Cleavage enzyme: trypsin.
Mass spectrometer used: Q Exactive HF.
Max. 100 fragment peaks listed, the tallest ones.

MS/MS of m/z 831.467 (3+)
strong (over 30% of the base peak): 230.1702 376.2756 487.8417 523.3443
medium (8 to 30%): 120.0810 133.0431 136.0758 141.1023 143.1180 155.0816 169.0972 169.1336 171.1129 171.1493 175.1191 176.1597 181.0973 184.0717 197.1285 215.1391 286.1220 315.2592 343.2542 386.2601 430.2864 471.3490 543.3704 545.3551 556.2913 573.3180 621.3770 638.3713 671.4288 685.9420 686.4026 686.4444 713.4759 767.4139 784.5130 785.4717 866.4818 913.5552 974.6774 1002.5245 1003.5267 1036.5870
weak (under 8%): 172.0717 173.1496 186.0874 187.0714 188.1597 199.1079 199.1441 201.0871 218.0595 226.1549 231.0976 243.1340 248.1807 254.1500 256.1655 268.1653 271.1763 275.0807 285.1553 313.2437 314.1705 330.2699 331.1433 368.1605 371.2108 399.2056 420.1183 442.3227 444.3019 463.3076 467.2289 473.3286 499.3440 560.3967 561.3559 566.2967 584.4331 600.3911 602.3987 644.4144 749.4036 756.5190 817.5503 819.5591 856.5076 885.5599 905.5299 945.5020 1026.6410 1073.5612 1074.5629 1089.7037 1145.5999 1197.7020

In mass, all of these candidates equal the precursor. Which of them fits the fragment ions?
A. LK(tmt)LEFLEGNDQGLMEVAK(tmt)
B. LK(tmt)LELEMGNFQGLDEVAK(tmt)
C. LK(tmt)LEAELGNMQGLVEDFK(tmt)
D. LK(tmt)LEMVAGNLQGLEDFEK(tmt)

The peptide is LK(tmt)LEAELGNMQGLVEDFK(tmt) (C). b and y ions with a match: 4 for A, 4 for B, 13 for C and 5 for D.

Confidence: 99%
Ions assigned: 230.17: tag ion; 376.28: y1+; 523.34: y2+; 671.43: internal K(tmt)LEA; 767.41: y4+; 120.08: imm F; 913.56: b6+; 471.35: b2+; 638.37: y3+; 713.48: b4+; 866.48: y5+; 1036.59: y7+; 784.51: b5+; 1002.52: y16-H2O++; 885.56: a6+; 600.39: internal K(tmt)LE; 749.40: y4-H2O+; 1197.70: b9+; 584.43: b3+; 1026.64: b7+; 756.52: a5+; 314.17: internal LEA; 285.16: internal LGN